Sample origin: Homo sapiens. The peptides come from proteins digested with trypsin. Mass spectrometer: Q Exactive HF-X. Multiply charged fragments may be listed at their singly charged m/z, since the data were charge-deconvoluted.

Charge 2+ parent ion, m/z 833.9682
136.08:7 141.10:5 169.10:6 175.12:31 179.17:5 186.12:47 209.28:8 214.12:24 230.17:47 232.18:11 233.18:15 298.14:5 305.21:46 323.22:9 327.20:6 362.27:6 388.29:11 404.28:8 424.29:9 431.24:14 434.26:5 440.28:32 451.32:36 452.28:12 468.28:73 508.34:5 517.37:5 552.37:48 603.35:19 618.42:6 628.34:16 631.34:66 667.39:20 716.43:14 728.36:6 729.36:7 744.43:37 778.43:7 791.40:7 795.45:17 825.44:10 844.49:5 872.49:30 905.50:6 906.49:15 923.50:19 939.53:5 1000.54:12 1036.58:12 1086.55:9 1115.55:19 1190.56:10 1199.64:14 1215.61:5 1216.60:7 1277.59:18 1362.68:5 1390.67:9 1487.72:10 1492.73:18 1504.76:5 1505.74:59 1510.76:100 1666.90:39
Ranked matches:
* (tmtpro)-YYIQQDTK(tmtpro)	near certain
Modifications: a TMTpro tag on the N-terminus and a TMTpro tag on K8; Elemental formula: C64[13C]14H121N13[15N]4O22; Theoretical neutral mass: 1665.9223 Da; Precursor mass error: -0.3 ppm; Explained intensity: 41%; Precursor neutral mass: 1665.922 Da
Fragment matches: 136.08 Imm-Y; 305.21 tag ion; 440.28 a1; 451.32 y1; 468.28 b1; 552.37 y2; 603.35 a2; 631.34 b2; 667.39 y3; 716.43 a3; 744.43 b3; 778.43 y4-NH3; 795.45 y4; 844.49 a4; 872.49 b4; 905.50 y5-H2O; 906.49 y5-NH3; 1000.54 b5